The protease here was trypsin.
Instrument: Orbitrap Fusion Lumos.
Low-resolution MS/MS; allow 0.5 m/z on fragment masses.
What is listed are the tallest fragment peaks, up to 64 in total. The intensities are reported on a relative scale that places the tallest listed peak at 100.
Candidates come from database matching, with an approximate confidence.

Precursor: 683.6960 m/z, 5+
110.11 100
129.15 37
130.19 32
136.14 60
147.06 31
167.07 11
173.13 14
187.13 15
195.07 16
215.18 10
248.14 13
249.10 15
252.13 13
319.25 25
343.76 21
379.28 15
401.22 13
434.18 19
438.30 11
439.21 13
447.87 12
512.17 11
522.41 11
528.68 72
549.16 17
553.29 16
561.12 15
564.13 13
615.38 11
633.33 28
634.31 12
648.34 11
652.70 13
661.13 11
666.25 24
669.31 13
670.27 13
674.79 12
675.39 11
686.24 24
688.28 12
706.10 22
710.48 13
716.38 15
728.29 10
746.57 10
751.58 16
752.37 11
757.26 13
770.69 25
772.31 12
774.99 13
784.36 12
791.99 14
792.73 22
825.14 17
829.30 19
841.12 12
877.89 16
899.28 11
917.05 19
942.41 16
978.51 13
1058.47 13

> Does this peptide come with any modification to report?
Yes. Modification entry: carbamidomethylation on C12 and carbamidomethylation on C17.

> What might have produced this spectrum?
- LTNHSLYLYGHC[+57.0215]AEGDC[+57.0215]REDEHAHDDATK: 0.99

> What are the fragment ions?
y1 147.06
y2 248.14
y3 319.25
y4 434.18
y5 549.16
y6 686.24
y6 2+ 343.76
y7 757.26
y7 2+ 379.28
y8 2+ 447.87
y9 2+ 512.17
y17 2+ 978.51
y18 2+ 1058.47
b2 215.18
b6 666.25
b7 829.30
b8 942.41
y1-H2O 129.15
a2 187.13
b5 or b9 2+ 553.29
imm(H) 110.11
imm(Y) 136.14

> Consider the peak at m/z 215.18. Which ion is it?
m/z 215.18, ion b2, the first 2 residues (LT), charge 1+.

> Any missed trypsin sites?
The peptide has 1, after R18.